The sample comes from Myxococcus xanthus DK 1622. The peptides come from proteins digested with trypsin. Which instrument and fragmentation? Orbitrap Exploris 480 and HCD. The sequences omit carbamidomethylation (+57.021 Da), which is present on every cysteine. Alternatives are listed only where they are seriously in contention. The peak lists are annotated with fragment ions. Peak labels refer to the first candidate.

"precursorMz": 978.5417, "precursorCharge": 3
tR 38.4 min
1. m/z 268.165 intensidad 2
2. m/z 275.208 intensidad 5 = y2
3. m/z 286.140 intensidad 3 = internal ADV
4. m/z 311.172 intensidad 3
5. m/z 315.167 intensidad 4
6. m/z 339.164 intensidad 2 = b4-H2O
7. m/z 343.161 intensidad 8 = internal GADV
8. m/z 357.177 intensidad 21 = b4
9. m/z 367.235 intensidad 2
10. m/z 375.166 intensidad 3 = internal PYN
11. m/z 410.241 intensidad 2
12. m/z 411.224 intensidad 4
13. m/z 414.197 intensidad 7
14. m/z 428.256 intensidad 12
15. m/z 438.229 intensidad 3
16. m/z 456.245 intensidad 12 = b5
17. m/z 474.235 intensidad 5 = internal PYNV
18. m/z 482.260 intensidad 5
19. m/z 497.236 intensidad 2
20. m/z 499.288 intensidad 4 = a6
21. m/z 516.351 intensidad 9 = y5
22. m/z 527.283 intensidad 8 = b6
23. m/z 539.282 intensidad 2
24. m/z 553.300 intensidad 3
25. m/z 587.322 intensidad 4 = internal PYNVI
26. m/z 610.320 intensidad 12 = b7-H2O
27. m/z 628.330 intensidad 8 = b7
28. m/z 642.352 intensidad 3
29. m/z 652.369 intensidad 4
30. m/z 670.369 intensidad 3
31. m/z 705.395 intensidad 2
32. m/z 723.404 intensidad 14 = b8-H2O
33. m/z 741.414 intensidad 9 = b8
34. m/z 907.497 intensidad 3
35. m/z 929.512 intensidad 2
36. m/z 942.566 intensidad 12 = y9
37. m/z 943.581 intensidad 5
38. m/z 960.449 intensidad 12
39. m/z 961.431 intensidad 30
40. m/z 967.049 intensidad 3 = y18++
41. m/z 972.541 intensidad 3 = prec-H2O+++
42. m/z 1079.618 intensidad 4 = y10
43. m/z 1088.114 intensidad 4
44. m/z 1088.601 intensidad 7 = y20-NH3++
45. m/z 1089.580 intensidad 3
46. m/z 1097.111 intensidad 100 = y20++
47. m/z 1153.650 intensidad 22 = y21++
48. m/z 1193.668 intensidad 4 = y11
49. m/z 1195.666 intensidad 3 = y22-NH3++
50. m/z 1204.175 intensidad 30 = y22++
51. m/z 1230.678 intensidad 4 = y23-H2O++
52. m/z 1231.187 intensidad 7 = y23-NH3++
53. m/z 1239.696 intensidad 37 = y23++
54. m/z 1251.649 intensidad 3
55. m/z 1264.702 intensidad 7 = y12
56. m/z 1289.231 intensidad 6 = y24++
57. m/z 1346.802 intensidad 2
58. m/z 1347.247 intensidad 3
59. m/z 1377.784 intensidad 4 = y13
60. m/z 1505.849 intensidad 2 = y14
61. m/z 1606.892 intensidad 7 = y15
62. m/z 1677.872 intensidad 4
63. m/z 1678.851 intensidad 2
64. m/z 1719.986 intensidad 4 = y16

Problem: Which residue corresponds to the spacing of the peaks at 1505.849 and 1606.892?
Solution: Delta = 101.043; match: threonine (T) (residue mass 101.048).

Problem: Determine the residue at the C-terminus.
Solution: K (lysine).

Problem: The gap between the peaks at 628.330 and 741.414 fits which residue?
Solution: Difference 113.084, in line with leucine or isoleucine (L/I) (residue mass 113.084).

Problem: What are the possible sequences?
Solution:
* LGADVATLPYNVITQLANHPLTDAGIKK - 99%